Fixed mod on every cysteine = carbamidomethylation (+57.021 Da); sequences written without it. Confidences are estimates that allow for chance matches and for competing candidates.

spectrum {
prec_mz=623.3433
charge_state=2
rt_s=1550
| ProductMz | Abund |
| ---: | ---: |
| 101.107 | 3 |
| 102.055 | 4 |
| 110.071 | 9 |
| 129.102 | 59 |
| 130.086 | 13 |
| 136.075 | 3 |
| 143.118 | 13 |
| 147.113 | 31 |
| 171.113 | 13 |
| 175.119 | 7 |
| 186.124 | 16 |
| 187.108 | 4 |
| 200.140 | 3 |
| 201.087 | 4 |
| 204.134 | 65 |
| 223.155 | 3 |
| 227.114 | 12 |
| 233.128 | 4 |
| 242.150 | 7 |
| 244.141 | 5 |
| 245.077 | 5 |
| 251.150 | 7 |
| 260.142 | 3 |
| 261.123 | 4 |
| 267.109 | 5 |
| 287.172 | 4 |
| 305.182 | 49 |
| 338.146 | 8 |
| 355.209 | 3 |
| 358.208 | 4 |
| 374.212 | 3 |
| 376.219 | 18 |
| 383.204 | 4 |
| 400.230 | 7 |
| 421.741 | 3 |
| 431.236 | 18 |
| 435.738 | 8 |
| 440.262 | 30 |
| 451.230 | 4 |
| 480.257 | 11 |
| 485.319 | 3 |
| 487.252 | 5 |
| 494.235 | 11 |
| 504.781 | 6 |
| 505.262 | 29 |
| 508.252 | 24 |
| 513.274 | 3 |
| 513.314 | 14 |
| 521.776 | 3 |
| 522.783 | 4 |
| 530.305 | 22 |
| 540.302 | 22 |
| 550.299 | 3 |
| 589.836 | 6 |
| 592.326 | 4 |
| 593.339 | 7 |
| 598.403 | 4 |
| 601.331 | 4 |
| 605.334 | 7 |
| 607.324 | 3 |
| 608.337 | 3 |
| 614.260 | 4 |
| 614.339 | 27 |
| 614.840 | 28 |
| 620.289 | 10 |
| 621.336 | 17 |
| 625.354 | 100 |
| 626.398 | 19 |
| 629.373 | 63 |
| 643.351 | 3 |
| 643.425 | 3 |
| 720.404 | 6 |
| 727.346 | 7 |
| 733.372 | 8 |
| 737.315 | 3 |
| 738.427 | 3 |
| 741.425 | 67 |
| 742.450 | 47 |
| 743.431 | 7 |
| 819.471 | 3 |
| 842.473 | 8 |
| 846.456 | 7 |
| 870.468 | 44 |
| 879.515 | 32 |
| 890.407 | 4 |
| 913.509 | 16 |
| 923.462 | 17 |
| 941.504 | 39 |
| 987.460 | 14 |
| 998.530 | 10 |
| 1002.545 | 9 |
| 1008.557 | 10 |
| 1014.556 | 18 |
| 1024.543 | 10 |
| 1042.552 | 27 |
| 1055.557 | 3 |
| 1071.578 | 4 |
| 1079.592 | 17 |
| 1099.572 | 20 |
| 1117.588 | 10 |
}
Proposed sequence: SRGVIIDEATGK
How sure: 0.99
Alternative assignments: nothing close
Formula: C52H92N16O19; Intensity explained: 52%; Bond coverage: 9 of 11; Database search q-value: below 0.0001; Measured neutral mass: 1244.672 Da
Peak identities:
  741.425 b7
  204.134 y2
  129.102 y1-H2O
  305.182 y3
  870.468 b8
  941.504 b9
  147.113 y1
  505.262 y5
  614.840 parent-H2O 2+ isotope
  1042.552 b10
  614.339 parent-H2O 2+
  1099.572 b11
  626.398 b6
  1014.556 a10
  376.219 y4
  186.124 y2-H2O
  913.509 a9
  513.314 b5
  130.086 y1-NH3
  227.114 b2-NH3
  1024.543 b10-H2O
  620.289 y6
  1002.545 y10
  733.372 y7
  842.473 a8
  435.738 b8 2+
  846.456 y8
  400.230 b4
  487.252 y5-H2O
  245.077 int DE
  244.141 b2
  201.087 int EA
  598.403 a6
  358.208 y4-H2O
  383.204 b4-NH3
  1071.578 a11
  102.055 imm(E)
  187.108 y2-NH3
  287.172 y3-H2O
  485.319 a5
  521.776 b10 2+
  101.107 imm(K)

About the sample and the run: The sample analysed here came from Prevotella intermedia ATCC 25611 = DSM 20706. Sample conditions: strain: ATCC 25611. The proteins had been digested by trypsin. Instrument | Orbitrap Fusion Lumos.